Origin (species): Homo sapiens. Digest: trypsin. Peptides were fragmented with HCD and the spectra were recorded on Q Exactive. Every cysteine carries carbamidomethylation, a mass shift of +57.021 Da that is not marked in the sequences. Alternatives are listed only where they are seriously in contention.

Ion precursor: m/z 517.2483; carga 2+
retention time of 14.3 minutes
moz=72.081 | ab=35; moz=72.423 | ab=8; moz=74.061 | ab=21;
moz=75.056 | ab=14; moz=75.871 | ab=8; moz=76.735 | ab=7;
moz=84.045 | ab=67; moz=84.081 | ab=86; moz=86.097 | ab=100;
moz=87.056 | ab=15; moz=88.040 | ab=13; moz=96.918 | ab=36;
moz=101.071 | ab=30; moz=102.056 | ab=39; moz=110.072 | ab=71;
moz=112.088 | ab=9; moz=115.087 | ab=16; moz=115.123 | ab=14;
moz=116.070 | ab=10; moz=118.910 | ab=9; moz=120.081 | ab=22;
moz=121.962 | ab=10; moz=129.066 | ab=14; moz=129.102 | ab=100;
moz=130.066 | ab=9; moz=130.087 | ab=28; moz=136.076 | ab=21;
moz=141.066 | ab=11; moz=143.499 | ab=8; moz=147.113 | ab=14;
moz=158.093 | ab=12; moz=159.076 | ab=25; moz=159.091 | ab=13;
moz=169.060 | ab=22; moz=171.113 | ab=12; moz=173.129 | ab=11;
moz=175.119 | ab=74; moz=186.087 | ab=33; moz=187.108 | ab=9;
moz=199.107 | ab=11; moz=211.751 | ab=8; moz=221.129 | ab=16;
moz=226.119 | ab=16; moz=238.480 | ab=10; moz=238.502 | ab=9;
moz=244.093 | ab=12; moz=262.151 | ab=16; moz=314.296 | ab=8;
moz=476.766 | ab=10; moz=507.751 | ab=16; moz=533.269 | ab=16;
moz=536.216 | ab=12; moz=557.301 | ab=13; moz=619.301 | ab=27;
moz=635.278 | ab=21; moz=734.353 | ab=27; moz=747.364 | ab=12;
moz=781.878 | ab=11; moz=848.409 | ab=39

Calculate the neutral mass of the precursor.
By the relation M = (m/z − 1.00728) × 2, M is 1032.482 Da.

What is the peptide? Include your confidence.
1. GQTQDEISR: 0.98

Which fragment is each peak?
74.061 → immonium T
84.045 → immonium E-H2O
86.097 → immonium L/I
88.040 → immonium D
101.071 → immonium Q
102.056 → immonium E
112.088 → immonium R-NH3
158.093 → a2+
169.060 → b2-NH3+
175.119 → y1+
186.087 → b2+
262.151 → y2+
619.301 → y5+
747.364 → y6+
848.409 → y7+